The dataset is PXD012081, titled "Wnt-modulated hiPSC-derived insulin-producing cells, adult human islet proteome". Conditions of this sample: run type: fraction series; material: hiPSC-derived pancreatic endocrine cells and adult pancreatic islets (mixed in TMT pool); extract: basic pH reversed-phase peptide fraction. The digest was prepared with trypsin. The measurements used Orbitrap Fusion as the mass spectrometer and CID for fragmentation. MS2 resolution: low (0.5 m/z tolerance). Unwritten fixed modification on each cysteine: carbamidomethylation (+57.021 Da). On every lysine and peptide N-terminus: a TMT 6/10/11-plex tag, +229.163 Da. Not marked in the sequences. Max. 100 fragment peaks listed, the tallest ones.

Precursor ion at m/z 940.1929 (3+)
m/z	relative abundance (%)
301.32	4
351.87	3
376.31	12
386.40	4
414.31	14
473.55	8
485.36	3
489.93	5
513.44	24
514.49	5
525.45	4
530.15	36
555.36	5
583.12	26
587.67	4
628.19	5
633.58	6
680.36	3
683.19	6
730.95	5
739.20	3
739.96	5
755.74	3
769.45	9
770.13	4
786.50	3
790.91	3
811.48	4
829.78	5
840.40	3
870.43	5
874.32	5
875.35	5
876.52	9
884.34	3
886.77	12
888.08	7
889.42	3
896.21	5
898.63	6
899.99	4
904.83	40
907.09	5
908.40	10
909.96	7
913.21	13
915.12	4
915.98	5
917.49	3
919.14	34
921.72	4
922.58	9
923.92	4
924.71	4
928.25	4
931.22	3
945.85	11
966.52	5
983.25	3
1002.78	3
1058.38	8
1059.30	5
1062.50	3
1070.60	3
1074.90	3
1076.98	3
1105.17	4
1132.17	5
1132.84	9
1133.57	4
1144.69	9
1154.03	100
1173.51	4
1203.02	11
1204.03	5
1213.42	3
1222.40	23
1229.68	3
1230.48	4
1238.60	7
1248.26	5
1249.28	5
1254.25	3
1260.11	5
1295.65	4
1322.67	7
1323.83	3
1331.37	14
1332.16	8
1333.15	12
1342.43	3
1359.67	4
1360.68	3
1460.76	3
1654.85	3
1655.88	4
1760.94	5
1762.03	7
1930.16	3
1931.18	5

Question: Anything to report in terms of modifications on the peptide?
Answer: No reportable modification.

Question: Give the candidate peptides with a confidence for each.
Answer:
1) AIVPPYSLCQTGEDLPKDK (confident, 99%)

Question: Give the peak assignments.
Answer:
m/z 376.31: y1
m/z 945.85: y4
m/z 473.55: y4 2+
m/z 530.15: y5 2+
m/z 1359.67: y8
m/z 1460.76: y9
m/z 1105.17: y15 2+
m/z 1154.03: y16 2+
m/z 769.45: y16 3+
m/z 1203.02: y17 2+
m/z 301.32: b1
m/z 414.31: b2
m/z 513.44: b3
m/z 870.43: b6
m/z 1070.60: b8
m/z 1760.94: b14
m/z 1222.40: b18 2+
m/z 922.58: y12-H2O 2+
m/z 1144.69: y16-H2O 2+
m/z 386.40: a2
m/z 485.36: a3
m/z 514.49: b3 M+1
m/z 1360.68: y8 M+1

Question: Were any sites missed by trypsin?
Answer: Total missed: 1 (after K17).

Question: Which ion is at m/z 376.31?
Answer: The peak at m/z 376.31 comes from y1, that is, the last residue (K), charge 1+.

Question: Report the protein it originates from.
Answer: OTU domain-containing protein 4 (OTUD4, Q01804), residues 678 to 696.